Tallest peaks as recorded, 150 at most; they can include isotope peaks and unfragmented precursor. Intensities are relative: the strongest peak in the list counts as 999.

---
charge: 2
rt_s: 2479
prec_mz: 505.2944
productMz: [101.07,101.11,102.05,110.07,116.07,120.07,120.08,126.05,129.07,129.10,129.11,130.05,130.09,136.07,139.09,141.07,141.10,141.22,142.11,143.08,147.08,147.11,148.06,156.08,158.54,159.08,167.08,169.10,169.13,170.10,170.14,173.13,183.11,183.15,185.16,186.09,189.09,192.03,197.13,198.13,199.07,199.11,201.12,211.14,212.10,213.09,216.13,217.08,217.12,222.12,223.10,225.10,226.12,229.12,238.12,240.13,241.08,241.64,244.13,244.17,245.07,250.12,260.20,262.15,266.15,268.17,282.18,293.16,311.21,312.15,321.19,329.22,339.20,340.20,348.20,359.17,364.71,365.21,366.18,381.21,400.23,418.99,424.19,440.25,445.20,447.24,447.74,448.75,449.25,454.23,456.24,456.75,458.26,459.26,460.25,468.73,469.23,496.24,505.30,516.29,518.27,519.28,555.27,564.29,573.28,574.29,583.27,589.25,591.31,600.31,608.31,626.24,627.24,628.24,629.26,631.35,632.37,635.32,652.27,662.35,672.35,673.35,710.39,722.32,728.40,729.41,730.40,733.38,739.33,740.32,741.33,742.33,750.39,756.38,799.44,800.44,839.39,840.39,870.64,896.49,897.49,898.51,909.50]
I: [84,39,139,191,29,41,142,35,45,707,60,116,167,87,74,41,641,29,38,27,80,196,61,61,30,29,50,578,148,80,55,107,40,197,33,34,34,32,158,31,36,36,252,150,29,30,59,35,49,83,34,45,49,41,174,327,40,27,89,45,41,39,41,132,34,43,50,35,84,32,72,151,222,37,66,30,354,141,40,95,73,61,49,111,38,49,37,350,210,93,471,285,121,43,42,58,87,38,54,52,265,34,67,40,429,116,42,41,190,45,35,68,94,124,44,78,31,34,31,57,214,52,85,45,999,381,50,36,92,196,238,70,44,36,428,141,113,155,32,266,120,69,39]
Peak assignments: 147.11 (y1), 381.21 (y3), 518.27 (y4), 631.35 (y5), 728.40 (y6), 364.71 (y6²⁺), 799.44 (y7), 400.23 (y7²⁺), 896.49 (y8), 448.75 (y8²⁺), 211.14 (b2), 282.18 (b3), 129.10 (y1-H2O), 130.09 (y1-NH3), 710.39 (y6-H2O), 183.15 (a2), 505.30 (p²⁺), 266.15 (int. PAP), 348.20 (int. PIH), 516.29 (int. PAPIH), 101.11 (immonium K), 110.07 (immonium H), 120.08 (immonium F), 365.21 (y6²⁺ isotope), 449.25 (y8²⁺ isotope), 519.28 (y4 isotope), 729.41 (y6 isotope), 730.40 (y6 2nd isotope), 800.44 (y7 isotope), 897.49 (y8 isotope)
Rank 1: IPAPIHSFK (prob. 0.99)
Mods: none
Molecular formula: C49H76N12O11
Calculated monoisotopic mass: 1008.5757 Da
Mass error: -1.4 ppm
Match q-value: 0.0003
Species: Blautia producta
Neutral mass: 1008.574 Da
Residues the ladder does not order: S7-F8

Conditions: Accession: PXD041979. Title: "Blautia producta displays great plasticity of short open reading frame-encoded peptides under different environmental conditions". Species of origin: Blautia producta ATCC 27340 = DSM 2950. Cells were lysed by freeze-thaw in guanidine buffer. Large proteins were depleted by ACN precipitation with NaCl/TFA (acidic) or TEAB (basic). Samples were trypsin-digested for bottom-up C18 nanoLC-MS/MS (Q Exactive Plus, DDA HCD) or run intact by top-down C4 LC-FAIMS-MS/MS (Orbitrap Fusion Lumos). Sample details: strain: DSM 2950; genome: CP039126; material: cells; time: exponential phase; medium: YCFA; extract: low-molecular-weight fraction, basic depletion (ACN/TEAB). The proteins were cleaved with trypsin. Fragmentation = HCD.